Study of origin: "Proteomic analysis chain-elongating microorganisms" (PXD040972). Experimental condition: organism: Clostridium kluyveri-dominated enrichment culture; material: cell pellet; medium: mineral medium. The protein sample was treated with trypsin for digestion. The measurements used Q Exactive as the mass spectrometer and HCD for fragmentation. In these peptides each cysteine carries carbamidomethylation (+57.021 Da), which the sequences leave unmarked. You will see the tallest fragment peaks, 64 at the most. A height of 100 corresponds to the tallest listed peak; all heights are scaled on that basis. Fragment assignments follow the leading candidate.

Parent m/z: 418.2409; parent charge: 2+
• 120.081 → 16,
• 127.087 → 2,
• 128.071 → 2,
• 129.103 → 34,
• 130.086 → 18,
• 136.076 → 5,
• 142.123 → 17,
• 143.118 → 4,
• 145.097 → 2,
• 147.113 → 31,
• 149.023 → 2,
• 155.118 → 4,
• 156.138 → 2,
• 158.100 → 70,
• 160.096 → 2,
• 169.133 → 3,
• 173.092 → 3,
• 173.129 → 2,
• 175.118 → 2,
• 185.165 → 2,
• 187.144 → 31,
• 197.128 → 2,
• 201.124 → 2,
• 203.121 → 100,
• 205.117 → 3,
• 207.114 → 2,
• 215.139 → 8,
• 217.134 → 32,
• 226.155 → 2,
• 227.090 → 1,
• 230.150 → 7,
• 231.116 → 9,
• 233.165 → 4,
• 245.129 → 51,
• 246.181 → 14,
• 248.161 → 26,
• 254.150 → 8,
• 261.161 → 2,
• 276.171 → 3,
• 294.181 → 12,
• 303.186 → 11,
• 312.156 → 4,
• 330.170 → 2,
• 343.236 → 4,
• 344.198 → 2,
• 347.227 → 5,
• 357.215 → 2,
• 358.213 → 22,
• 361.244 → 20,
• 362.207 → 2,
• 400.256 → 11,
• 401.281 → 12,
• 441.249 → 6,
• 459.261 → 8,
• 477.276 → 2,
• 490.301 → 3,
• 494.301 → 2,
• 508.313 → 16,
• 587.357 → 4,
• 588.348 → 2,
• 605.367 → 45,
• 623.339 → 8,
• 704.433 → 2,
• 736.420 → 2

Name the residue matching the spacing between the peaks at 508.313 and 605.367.
For a gap of 97.054, the match is proline (P), with residue mass 97.053.

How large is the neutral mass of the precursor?
Computed: 834.467 Da. Method: (m/z − 1.00728) × 2.

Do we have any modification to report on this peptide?
No modifications to list.

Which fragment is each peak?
[(120.08, "imm. F"), (129.10, "y1-18"), (130.09, "y1-17"), (147.11, "y1"), (169.13, "internal-VP-28"), (187.14, "internal-LT-28"), (197.13, "internal-VP"), (203.12, "a2"), (215.14, "internal-LT"), (217.13, "internal-PF-28"), (230.15, "y2-18"), (231.12, "b2"), (233.17, "internal-FL-28"), (245.13, "internal-PF"), (248.16, "y2"), (261.16, "internal-FL"), (294.18, "y5-18^2"), (303.19, "y5^2"), (343.24, "y3-18"), (344.20, "internal-VPF"), (358.21, "internal-PFL"), (361.24, "y3"), (362.21, "internal-FLT"), (459.26, "internal-PFLT"), (490.30, "y4-18"), (508.31, "y4"), (587.36, "y5-18"), (605.37, "y5"), (704.43, "y6")]

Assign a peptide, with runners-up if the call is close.
MVPFLTK, 0.99

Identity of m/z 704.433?
The ion observed at m/z 704.433 is y6. It represents the last 6 residues (VPFLTK), charge 1+.

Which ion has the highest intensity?
At m/z 203.121 the ion is a2, which denotes the first 2 residues (MV), charge 1+, minus CO.

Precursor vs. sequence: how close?
The calculated value is m/z 418.2409, and the resulting error is -0.1 ppm.